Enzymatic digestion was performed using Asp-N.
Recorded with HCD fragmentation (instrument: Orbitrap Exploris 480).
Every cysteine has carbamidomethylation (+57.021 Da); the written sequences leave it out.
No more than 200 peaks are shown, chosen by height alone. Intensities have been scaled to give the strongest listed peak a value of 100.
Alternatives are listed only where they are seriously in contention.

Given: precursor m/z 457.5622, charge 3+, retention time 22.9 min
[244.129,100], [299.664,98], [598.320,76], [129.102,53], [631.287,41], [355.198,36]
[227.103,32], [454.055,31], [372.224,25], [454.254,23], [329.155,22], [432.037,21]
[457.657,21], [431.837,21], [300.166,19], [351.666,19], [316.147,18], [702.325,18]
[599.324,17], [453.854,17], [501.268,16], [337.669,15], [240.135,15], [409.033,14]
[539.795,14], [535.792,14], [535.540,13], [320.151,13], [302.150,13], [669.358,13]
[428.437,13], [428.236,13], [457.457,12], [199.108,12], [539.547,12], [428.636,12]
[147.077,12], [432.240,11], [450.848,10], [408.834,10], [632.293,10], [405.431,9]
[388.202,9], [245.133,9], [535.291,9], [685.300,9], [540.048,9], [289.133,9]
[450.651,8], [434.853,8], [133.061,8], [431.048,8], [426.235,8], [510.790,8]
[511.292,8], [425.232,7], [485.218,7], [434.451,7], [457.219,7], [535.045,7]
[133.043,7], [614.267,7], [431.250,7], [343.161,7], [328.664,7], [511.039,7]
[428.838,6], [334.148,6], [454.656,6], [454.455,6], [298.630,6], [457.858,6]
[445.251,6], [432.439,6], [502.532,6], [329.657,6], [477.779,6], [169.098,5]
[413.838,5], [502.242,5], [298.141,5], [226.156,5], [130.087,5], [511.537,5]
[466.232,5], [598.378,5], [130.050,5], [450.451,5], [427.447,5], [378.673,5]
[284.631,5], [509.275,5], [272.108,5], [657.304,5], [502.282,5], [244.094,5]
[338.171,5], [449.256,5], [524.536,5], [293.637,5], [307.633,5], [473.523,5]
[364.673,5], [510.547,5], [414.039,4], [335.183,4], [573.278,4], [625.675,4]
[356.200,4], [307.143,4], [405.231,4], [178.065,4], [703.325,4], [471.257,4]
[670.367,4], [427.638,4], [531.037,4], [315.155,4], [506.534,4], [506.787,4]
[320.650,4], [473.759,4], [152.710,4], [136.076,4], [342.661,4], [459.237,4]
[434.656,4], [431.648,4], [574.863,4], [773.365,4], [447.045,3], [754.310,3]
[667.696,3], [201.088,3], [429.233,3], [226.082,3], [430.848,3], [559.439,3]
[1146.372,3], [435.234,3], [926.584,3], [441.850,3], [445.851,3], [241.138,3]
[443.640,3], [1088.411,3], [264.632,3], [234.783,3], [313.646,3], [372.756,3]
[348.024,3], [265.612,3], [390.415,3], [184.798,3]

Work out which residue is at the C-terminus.
Glutamine, symbol Q.

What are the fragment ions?
y1	147.077
y2	244.129
y3	372.224
y4	501.268
y5	598.320
y5^2+	299.664
y6	669.358
y6^2+	335.183
b2	289.133
b3	388.202
b4	502.242
b5	631.287
b5^2+	316.147
b6	702.325
b6^2+	351.666
b7	773.365
y1-NH3	130.050
y2-NH3	227.103
y3-NH3	355.198
b2-NH3	272.108
b4-NH3	485.218
b5-NH3	614.267
b5-H2O^2+	307.143
b5-NH3^2+	307.633
b6-NH3	685.300
b6-H2O^2+	342.661
b7-NH3^2+	378.673
a1	133.043
internal AP	169.098
internal EA	201.088
internal NE-H2O	226.082
internal KP	226.156
internal AAP	240.135
internal NE	244.094
internal APE	298.141
internal VNE	343.161
internal APEK	426.235
internal KVNE	471.257
internal AAP 13C	241.138
y2 13C	245.133
y5^2+ 13C	300.166
y3-NH3 13C	356.200
y5 13C	599.324
b5 13C	632.293
y6 13C	670.367
b6 13C	703.325

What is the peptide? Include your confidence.
CKVNEAAPEKPQ (confidence 99%)

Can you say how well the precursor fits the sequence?
Calculated m/z 457.5626 implies an error of -0.9 ppm.

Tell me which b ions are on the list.
b2, b3, b4, b5, b6 and b7.

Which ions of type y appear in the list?
y1, y2, y3, y4, y5 and y6.